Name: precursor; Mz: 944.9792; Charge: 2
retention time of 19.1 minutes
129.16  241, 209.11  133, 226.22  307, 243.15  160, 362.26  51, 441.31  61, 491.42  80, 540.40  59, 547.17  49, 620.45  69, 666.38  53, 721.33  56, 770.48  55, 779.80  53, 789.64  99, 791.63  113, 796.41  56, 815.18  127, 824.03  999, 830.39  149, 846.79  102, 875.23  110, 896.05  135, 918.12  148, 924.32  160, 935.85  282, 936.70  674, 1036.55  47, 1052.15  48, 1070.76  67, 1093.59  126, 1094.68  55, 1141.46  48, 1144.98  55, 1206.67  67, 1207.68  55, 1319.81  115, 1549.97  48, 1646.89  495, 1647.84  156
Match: NKPTELLEENTEEKSK
Certainty: firm, 99%
Mods: none
Elemental formula: C79H133N21O32
Matched intensity: 62%
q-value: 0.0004
Organism: Homo sapiens
Neutral mass: 1887.944 Da
Fragment assignments: y3 at 362.26, y4 at 491.42, y5 at 620.45, y6 at 721.33, y9 at 1093.59, y10 at 1206.67, y11 at 1319.81, y13 at 1549.97, y14 at 1646.89, y14^2 at 824.03, b2 at 243.15, b4 at 441.31, b7 at 796.41, y1-H2O at 129.16, y14-H2O^2 at 815.18, b2-NH3 at 226.22, b6-NH3 at 666.38, b9-H2O at 1036.55, precursor-H2O^2 at 935.85, y9 M+1 at 1094.68, y10 M+1 at 1207.68, y14 M+1 at 1647.84

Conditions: Species: Homo sapiens. Interactome study of the invadopodia scaffold protein TKS5 (SH3PXD2A) in MDA-MB-231 breast cancer cells plated for 90 min on fibrillar type I collagen. Anti-GFP immunoprecipitates from cells stably expressing TKS5-GFP were compared with those from parental cells not expressing TKS5-GFP, in biological triplicate. Sample details: strain: MDA-MB-231; material: cell lysate; treatment: plated on fibrillar type I collagen; time: 90 min on collagen; extract: anti-GFP immunoprecipitation (GFP-Trap), on-bead digest. Protease used: trypsin. Instrument = Orbitrap Fusion; fragmentation = HCD. Fragment m/z values are accurate only to about 0.5.